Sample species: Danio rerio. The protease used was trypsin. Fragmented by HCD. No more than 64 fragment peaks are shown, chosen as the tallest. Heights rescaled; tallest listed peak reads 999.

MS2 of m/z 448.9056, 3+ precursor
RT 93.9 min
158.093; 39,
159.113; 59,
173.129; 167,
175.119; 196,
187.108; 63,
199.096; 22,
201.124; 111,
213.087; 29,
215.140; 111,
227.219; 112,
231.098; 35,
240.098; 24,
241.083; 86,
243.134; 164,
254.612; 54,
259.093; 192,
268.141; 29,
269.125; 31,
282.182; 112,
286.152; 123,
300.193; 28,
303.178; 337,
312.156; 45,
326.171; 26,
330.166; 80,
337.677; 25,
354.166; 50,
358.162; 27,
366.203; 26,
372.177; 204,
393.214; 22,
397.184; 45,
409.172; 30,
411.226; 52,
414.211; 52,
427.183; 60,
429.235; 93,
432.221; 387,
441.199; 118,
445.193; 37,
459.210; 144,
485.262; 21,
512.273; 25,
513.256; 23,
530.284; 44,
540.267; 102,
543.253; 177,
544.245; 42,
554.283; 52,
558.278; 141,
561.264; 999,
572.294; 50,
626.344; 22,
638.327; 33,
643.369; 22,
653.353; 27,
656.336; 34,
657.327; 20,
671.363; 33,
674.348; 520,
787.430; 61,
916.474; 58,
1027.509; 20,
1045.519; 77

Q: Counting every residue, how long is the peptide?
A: It contains 11 residues.

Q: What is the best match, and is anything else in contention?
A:
- VSIEEILEEQR 0.99

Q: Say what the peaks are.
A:
561.264: y4
674.348: y5
432.221: y3
303.178: y2
372.177: int IEE
175.119: y1
259.093: int EE
543.253: y4-H2O
173.129: int SI-CO
243.134: int IE
459.210: int SIEE
558.278: b5
286.152: y2-NH3
282.182: b3-H2O
215.140: int IE-CO
201.124: int SI
540.267: b5-H2O
429.235: b4
241.083: int EE-H2O
330.166: int SIE
1045.519: y8
187.108: b2
787.430: y6
159.113: a2
916.474: y7
411.226: b4-H2O
414.211: y3-H2O
354.166: int IEE-H2O
312.156: int SIE-H2O
530.284: a5
158.093: y1-NH3
231.098: int EE-CO
656.336: y5-H2O
671.363: b6
300.193: b3
653.353: b6-H2O
337.677: y5++
643.369: a6
485.262: int IEEI
657.327: y5-NH3
1027.509: y8-H2O

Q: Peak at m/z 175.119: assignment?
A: The signal at m/z 175.119 corresponds to y1, namely the last residue (R), charge 1+.